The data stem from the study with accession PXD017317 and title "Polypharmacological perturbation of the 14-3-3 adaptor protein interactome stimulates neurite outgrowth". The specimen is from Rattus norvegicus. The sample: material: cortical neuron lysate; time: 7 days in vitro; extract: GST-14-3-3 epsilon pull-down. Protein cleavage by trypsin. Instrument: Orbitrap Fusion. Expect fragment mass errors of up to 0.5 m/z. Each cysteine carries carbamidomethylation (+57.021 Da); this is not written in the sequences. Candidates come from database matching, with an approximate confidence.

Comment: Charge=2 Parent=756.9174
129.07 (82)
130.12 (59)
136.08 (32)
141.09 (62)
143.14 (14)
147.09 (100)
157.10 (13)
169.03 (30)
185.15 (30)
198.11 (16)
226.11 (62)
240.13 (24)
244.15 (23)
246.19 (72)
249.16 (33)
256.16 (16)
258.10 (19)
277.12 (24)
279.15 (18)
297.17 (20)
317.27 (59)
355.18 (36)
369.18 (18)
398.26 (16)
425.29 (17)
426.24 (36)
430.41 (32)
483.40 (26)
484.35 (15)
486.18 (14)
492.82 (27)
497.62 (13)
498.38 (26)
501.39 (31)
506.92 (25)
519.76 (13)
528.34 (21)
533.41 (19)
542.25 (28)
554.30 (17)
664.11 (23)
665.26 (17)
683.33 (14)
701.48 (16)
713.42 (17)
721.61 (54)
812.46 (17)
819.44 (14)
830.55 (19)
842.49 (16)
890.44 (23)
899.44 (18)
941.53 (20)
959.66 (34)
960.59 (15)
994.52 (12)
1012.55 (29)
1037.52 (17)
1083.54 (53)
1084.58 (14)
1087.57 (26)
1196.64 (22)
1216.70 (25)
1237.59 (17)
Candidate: APQEKEESLALAVK (very strong)
Molecular formula: C66H113N17O23
Theoretical neutral mass: 1511.8195 Da
Precursor mass error: +0.5 ppm
Matched intensity: 57%
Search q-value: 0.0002
Peak annotations: y1 = 147.09; y1-H2O = 129.07; y2 = 246.19; a2 = 141.09; y3 = 317.27; y13++ = 721.61; b10 = 1083.54; b4 = 426.24; y9 = 959.66; y4 = 430.41; y5 = 501.39; b2 = 169.03; b9 = 1012.55; y5-H2O = 483.40; y10 = 1087.57; y11 = 1216.70; b9++ = 506.92; b11 = 1196.64; y9-H2O = 941.53; b3 = 297.17; y8 = 830.55; b3-H2O = 279.15; b8 = 899.44; b5 = 554.30; b7 = 812.46; y7 = 701.48; a4 = 398.26; y9 isotope = 960.59; b10 isotope = 1084.58; b6 = 683.33; b9-H2O = 994.52